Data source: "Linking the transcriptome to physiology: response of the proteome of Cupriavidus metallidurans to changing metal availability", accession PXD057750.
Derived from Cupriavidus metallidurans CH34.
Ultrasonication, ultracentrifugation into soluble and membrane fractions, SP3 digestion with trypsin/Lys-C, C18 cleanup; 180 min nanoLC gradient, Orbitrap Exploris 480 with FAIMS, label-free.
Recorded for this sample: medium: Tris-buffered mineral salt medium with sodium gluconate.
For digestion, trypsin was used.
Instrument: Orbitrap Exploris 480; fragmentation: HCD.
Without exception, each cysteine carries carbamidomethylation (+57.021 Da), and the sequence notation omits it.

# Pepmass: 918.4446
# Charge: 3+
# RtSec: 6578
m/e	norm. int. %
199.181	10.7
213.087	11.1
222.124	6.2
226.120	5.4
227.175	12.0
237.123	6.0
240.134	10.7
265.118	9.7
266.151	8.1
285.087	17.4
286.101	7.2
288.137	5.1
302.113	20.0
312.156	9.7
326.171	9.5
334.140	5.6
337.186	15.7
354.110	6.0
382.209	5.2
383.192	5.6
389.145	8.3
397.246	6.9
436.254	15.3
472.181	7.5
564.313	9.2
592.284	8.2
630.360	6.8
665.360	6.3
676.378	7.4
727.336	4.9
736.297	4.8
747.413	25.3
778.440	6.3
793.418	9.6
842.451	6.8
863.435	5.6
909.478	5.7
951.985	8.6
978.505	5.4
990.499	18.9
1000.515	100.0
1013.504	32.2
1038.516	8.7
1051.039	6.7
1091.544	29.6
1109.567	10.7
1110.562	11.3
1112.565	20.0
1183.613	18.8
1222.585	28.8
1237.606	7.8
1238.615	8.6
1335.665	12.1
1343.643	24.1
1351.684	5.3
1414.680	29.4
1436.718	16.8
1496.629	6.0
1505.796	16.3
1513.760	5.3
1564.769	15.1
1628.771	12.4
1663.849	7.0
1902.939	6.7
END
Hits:
  WDSTYTPPAAVQTLMTAGDASATNKR (99%)
Chemical formula: C118H185N33O41S; Mass error: -0.2 ppm; Intensity explained: 49%; Cleavages seen: 14 of 25; Species: Cupriavidus metallidurans; Order taken from the database: W1-D2, T4-Y5, P8-A10, A17-D19, S21-R26
Fragment matches:
m/z 1000.515: y_20(2+)
m/z 1091.544: y_11
m/z 1222.585: y_12
m/z 747.413: y_7
m/z 302.113: b_2
m/z 990.499: y_10
m/z 1436.718: y_14
m/z 337.186: internal-PPAA
m/z 436.254: internal-PPAAV
m/z 1564.769: y_15
m/z 1335.665: y_13
m/z 240.134: internal-PAA
m/z 265.118: internal-TY
m/z 564.313: internal-PPAAVQ
m/z 951.985: y_19(2+)
m/z 389.145: b_3
m/z 266.151: internal-PPA
m/z 472.181: b_4-H2O
m/z 676.378: y_6
m/z 1663.849: y_16
m/z 1051.039: y_21(2+)
m/z 237.123: internal-TY-CO
m/z 736.297: b_6-H2O